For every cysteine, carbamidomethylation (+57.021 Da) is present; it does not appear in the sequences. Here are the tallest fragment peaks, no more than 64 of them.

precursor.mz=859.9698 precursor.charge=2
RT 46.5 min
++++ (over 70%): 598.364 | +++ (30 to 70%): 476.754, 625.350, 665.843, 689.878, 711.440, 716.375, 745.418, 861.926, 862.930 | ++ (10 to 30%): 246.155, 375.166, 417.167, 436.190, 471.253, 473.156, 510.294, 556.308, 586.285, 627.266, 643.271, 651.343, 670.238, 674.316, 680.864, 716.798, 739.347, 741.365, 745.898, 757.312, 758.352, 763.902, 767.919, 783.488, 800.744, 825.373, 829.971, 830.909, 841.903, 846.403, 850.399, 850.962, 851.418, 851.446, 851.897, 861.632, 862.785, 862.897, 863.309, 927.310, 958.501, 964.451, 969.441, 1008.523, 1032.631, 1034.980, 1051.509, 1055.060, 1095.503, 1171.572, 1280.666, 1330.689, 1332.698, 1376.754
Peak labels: {"y(5)": 598.36, "y(6)": 711.44, "y(9)": 1032.63, "y(12)": 1376.75, "y(13)(2+)": 745.42, "b(4)": 471.25, "b(9)": 1008.52, "b(14)-H2O(2+)": 763.90, "p-H2O(2+)": 850.96, "p-NH3(2+)": 851.45}
Interpretation: TQLQTDHLAIPVINR
Assignment confidence: 45%
Neutral mass: 1717.925 Da

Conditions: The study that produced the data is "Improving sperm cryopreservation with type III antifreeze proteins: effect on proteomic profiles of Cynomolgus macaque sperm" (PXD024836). Sample conditions: organism: Macaca fascicularis; material: sperm. Enzyme: trypsin. Measured on timsTOF Pro.